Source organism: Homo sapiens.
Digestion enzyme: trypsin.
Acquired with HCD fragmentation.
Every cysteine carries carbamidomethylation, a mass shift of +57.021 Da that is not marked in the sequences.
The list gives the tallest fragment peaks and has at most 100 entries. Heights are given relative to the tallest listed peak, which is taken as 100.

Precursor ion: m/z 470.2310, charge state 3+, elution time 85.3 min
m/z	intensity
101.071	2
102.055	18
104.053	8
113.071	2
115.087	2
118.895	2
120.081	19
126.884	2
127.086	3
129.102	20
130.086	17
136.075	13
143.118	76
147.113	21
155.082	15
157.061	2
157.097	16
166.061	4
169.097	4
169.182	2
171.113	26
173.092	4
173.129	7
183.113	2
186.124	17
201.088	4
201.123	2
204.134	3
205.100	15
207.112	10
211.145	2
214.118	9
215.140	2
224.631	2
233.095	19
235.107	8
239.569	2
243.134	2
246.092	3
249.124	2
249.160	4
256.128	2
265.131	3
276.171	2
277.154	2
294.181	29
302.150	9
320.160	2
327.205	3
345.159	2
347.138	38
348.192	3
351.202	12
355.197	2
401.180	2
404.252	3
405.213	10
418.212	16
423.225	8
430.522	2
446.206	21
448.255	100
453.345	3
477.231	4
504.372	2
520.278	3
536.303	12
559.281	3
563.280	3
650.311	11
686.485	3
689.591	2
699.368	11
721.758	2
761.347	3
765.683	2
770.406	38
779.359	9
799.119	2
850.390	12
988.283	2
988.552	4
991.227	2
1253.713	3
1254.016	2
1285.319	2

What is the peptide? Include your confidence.
TMNVLAESDPGFK
Probability: 0.99

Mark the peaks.
y1 +K 147.113; y2 +F 294.181; y3 +G 351.202; y4 +P 448.255; y4^2+ 224.631; y5 +D 563.280; y6 +S 650.311; y7 +E 779.359; y8 +A 850.390; b2 +TM 233.095; b3 +N 347.138; b4 +V 446.206; y1-H2O 129.102; y1-NH3 130.086; y2-H2O 276.171; y2-NH3 277.154; y7-H2O 761.347; a2 205.100; a4 418.212; int(PG-CO) 127.086; int(PG) 155.082; int(AE-CO) 173.092; int(NV-CO) 186.124; int(AE) 201.088; int(NV) 214.118; int(MN) 246.092; int(PGF) 302.150; int(MNV) 345.159; immonium E 102.055; immonium M 104.053; immonium F 120.081

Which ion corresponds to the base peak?
The peak at m/z 448.255 is the ion y4, which here means the last 4 residues (PGFK), charge 1+.

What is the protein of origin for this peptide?
Protein NOXP20 (FAM114A1, Q8IWE2), residues 238 to 250.